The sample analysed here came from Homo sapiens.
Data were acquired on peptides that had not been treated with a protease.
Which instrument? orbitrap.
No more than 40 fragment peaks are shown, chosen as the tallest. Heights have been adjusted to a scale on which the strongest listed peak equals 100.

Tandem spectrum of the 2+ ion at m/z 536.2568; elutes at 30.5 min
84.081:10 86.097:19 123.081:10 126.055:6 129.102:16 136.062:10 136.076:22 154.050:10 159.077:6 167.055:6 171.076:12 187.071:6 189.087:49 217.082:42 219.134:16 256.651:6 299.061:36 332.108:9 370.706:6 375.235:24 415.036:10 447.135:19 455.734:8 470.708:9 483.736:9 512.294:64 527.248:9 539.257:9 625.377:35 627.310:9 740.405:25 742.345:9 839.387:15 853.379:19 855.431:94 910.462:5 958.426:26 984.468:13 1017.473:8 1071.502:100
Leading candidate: SEDDIHRSI, probability 0.99
Elemental formula: C43H70N14O18
Error: -0.2 ppm
Share of listed intensity explained: 70%
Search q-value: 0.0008
Order not fixed by the main ion series: none
Assignments: 86.097 is Imm-L/I, 189.087 is a2, 217.082 is b2, 219.134 is y2, 256.651 is y4^2+, 332.108 is b3, 370.706 is y6^2+, 375.235 is y3, 447.135 is b4, 470.708 is b8^2+, 483.736 is y8-18^2+, 512.294 is y4, 527.248 is prec-18^2+, 625.377 is y5, 740.405 is y6, 853.379 is b7, 855.431 is y7, 984.468 is y8, 1071.502 is prec